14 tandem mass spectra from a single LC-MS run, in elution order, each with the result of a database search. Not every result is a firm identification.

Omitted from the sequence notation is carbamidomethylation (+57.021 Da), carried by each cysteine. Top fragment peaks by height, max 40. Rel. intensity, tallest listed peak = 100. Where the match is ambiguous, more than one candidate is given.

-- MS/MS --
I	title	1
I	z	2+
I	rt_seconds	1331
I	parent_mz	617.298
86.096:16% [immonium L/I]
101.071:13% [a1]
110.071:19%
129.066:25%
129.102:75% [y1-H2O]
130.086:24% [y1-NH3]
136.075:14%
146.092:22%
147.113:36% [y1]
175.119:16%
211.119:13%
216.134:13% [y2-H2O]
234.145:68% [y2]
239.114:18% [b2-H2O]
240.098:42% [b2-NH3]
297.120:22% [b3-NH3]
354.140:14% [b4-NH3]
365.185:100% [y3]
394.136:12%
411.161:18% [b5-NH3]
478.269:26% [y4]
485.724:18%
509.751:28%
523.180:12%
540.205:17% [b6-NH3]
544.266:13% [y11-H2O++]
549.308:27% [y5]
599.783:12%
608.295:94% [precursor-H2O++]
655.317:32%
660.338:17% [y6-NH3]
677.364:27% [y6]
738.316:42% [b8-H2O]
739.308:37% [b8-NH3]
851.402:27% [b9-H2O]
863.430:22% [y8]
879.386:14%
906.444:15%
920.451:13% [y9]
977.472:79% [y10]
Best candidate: QQGGGEQAIMSK
Confidence in the match: 0.99
Runners-up: none
Calculated mass: 1232.5819 Da
Cleavages seen: 9 of 11
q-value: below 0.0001

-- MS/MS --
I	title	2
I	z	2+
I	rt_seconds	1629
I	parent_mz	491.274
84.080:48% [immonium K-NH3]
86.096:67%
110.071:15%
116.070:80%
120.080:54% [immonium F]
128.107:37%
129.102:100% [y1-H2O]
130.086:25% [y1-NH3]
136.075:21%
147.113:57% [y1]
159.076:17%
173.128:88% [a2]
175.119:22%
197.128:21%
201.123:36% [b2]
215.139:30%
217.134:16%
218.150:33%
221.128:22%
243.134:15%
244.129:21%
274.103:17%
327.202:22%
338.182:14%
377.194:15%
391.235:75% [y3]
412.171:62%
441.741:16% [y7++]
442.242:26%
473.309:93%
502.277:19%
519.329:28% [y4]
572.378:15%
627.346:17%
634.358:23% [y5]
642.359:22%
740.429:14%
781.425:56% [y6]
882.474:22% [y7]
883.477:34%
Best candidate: VTFDKPFK
Confidence in the match: 0.99
Runners-up: none
Calculated mass: 980.5331 Da
Cleavages seen: 6 of 7
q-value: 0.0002

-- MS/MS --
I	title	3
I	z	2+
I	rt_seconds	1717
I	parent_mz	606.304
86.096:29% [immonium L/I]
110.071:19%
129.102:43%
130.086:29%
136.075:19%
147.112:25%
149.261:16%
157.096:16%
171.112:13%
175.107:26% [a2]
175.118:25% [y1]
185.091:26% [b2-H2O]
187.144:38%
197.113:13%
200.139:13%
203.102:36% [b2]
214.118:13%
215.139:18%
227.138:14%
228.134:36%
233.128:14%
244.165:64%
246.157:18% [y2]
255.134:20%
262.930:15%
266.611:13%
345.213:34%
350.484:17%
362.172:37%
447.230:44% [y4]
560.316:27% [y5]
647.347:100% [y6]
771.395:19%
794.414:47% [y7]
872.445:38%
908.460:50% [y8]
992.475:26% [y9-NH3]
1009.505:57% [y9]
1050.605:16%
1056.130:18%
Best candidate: TTTNFSLSNAR
Confidence in the match: 0.99
Runners-up: none
Calculated mass: 1210.5942 Da
Cleavages seen: 8 of 10
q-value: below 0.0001

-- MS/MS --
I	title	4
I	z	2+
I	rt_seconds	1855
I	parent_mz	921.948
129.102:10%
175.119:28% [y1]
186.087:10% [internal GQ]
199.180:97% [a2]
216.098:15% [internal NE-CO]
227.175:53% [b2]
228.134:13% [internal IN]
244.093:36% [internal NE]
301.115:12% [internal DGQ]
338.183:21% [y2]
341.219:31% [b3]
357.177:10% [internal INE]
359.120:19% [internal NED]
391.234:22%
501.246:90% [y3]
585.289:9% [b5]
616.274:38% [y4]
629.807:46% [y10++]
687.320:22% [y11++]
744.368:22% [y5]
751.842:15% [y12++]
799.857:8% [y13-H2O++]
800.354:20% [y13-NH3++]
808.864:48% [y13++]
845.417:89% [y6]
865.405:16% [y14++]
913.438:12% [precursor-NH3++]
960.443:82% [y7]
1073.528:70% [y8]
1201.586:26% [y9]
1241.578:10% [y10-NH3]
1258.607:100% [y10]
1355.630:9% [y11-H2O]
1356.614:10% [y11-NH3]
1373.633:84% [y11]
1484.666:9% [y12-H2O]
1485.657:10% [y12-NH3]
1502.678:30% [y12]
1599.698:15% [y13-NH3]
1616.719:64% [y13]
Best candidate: IINEDGQLDTKDYYR
Confidence in the match: 0.99
Runners-up: none
Calculated mass: 1841.8796 Da
Cleavages seen: 14 of 14
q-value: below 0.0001

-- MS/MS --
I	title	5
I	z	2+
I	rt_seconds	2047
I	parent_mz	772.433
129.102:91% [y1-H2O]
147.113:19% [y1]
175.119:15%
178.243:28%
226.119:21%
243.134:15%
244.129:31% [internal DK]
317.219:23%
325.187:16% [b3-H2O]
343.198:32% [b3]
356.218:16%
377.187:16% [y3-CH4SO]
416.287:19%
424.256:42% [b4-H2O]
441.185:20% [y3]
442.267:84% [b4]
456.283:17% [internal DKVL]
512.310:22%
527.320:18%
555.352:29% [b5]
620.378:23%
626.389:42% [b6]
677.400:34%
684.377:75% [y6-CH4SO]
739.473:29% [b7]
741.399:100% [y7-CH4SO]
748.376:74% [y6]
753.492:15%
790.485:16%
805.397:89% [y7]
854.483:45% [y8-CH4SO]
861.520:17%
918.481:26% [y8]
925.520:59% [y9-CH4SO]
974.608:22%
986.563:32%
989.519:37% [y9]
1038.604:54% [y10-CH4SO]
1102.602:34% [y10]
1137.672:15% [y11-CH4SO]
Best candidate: VDKVLAIGPPIM[Oxidation]M[Oxidation]K
Confidence in the match: 0.99
Runners-up: none
Calculated mass: 1542.8514 Da
Cleavages seen: 8 of 13
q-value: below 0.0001

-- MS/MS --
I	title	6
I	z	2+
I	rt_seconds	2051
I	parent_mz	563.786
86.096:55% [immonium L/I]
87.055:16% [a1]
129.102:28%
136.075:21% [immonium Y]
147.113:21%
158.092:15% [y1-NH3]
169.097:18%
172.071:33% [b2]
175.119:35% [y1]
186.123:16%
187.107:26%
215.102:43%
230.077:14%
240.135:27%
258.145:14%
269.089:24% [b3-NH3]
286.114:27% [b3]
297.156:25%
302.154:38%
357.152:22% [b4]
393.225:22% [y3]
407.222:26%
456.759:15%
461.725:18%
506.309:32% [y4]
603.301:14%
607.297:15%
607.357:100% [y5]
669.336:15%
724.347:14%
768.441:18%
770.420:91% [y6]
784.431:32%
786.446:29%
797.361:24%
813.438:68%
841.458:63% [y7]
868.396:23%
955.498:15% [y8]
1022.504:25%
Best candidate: NGNAYTLAFR
Confidence in the match: 0.99
Runners-up: none
Calculated mass: 1125.5567 Da
Cleavages seen: 7 of 9
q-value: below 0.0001

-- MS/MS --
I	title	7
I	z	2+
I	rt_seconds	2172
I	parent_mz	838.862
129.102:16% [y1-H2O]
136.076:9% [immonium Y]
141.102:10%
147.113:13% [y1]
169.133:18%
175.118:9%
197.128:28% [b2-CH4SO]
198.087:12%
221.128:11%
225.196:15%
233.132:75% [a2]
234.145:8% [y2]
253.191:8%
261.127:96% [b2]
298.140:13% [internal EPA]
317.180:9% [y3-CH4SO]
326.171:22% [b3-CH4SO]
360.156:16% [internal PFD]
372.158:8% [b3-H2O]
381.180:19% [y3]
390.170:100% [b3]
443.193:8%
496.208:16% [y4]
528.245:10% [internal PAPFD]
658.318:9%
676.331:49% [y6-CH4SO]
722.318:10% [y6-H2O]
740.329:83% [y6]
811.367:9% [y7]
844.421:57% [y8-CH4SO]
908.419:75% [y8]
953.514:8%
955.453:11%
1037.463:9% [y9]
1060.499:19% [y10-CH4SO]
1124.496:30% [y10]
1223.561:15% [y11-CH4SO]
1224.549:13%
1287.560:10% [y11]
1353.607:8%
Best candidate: M[Oxidation]LEYSEPAPFDM[Oxidation]SK
Confidence in the match: 0.99
Runners-up: none
Calculated mass: 1675.7110 Da
Cleavages seen: 11 of 13
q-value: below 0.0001

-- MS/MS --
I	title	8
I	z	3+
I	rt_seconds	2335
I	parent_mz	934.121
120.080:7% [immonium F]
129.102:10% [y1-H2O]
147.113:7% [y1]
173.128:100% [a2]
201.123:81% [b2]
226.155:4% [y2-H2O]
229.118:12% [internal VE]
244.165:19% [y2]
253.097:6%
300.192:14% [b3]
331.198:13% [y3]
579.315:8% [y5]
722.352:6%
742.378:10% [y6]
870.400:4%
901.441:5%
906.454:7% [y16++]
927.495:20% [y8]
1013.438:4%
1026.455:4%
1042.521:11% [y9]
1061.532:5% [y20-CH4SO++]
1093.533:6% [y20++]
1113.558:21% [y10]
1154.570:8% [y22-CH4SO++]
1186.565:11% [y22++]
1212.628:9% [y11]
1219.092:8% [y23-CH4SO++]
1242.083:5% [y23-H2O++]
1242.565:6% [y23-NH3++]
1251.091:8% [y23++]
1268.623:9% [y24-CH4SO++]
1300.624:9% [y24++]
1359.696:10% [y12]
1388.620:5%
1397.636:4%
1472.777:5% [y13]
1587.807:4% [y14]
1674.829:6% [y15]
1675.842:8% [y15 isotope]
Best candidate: TVVEGEGGM[Oxidation]IHSDIFVADGKYTFSPK
Confidence in the match: 0.99
Runners-up: none
Calculated mass: 2799.3425 Da
Cleavages seen: 18 of 25
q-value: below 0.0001

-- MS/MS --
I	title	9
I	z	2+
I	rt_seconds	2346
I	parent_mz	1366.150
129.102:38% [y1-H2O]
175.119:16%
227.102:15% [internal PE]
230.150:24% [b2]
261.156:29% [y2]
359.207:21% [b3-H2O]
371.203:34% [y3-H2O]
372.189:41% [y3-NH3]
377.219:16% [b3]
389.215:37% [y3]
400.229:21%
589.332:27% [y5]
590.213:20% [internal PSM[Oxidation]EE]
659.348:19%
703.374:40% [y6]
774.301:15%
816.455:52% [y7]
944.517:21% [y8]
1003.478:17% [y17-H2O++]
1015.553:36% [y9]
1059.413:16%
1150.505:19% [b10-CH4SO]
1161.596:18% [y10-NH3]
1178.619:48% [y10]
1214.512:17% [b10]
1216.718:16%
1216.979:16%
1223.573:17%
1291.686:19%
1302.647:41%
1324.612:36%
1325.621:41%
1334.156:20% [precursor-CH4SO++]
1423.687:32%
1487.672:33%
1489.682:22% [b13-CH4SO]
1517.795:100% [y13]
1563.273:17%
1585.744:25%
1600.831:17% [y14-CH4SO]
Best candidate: TKFPSM[Oxidation]EETM[Oxidation]PEIYAQLNSIQNK
Confidence in the match: 0.99
Runners-up: none
Calculated mass: 2730.2881 Da
Cleavages seen: 11 of 22
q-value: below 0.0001

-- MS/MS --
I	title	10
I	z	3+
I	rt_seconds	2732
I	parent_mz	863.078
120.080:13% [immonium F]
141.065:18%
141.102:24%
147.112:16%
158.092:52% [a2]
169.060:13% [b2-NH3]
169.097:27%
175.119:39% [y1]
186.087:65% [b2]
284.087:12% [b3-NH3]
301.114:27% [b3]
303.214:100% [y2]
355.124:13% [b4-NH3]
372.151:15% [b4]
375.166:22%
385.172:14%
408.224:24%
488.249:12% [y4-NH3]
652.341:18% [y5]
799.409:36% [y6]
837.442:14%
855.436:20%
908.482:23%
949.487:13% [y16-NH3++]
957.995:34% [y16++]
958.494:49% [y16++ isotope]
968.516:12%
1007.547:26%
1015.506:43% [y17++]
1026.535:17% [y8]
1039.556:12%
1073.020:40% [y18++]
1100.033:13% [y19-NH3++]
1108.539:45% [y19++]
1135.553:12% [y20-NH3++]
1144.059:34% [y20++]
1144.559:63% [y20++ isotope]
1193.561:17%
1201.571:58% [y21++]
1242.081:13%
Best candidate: NADAADDASAREVFQNLFFSDKR
Confidence in the match: 0.99
Runners-up: none
Calculated mass: 2586.2099 Da
Cleavages seen: 11 of 22
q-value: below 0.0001

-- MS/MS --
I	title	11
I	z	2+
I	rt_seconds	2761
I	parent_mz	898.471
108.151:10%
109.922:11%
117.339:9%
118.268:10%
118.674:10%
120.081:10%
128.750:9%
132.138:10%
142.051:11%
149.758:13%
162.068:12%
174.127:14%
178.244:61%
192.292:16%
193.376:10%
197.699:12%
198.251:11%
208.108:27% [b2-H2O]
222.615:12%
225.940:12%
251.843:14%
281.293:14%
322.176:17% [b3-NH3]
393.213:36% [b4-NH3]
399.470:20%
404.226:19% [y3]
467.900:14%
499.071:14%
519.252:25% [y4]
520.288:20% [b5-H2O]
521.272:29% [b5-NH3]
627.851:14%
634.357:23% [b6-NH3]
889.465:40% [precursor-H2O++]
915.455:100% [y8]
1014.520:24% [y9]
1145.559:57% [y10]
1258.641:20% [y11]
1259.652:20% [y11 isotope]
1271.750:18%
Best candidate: QPLAQIMVPAIDDTQR
Confidence in the match: 0.90
Runners-up: none
Calculated mass: 1794.9298 Da
Cleavages seen: 6 of 15
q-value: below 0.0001

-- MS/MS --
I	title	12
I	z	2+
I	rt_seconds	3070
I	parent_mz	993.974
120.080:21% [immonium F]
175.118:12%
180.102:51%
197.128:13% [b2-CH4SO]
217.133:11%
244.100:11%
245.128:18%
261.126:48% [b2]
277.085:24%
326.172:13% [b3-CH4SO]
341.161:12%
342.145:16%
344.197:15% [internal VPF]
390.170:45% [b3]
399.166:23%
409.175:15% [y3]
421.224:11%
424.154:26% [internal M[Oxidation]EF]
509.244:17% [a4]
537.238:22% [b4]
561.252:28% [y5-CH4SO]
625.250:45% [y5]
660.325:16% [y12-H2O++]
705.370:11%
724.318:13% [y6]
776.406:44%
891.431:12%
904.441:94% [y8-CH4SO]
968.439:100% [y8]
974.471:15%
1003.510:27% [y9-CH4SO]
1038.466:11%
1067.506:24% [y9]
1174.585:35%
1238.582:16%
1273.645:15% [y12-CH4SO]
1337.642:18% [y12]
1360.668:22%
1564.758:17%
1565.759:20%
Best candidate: LM[Oxidation]EFLGNVVPFVSEM[Oxidation]DK
Confidence in the match: 0.90
Runners-up: none
Calculated mass: 1985.9478 Da
Cleavages seen: 9 of 16
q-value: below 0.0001
Probable second peptide in the scan: NPFGFWSIM[Oxidation]DAGPYVNR (2+), giving y1 175.118, y6 705.370, y7 776.406, y8 891.431, y9 1038.466, y11 1238.582

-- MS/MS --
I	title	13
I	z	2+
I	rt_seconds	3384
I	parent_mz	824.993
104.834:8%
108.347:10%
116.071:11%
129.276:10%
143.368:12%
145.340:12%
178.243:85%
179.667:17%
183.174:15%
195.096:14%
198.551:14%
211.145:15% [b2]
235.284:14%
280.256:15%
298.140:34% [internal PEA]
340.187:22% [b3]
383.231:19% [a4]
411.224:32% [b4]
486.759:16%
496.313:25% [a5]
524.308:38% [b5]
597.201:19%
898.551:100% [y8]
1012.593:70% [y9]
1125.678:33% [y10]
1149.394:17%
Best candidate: LPEALLNPVGPLFLR
Confidence in the match: 0.90
Runners-up: none
Calculated mass: 1647.9712 Da
Cleavages seen: 6 of 14
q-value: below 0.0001

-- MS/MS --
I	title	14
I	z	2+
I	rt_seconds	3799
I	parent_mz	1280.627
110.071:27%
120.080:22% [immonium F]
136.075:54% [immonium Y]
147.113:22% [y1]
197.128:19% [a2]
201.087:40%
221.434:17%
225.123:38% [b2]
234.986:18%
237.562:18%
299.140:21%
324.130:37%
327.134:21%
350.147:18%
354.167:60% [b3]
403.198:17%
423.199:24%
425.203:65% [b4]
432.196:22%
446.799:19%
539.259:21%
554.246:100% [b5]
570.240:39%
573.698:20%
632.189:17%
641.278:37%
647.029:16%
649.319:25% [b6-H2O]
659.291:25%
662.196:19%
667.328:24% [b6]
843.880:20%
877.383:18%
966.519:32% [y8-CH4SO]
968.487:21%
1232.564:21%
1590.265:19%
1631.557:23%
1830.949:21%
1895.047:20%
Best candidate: [Gln->pyro-Glu]-QIEAELWSSNLYLGM[Oxidation]AFWFKK
Confidence in the match: 0.45
Runners-up: [Gln->pyro-Glu]-QIEAEIWSSNLYLGM[Oxidation]AFWFKK (0.45)
The I/L forms fit the peaks equally well.

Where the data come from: Organism(s): Prevotella intermedia ATCC 25611 = DSM 20706. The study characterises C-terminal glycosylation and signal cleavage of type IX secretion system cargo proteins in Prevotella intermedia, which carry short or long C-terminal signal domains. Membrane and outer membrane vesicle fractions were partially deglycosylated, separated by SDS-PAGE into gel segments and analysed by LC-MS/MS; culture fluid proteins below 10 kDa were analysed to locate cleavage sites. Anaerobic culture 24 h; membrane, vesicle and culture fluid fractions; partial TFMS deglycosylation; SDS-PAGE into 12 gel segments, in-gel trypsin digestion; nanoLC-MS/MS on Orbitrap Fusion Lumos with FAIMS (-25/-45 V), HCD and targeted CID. Experimental condition: strain: ATCC 25611; medium: brain-heart infusion and tryptic soy broth with hemin, vitamin K and cysteine; time: 24 h growth. Digestion was done with trypsin. The instrument in this experiment was Orbitrap Fusion Lumos.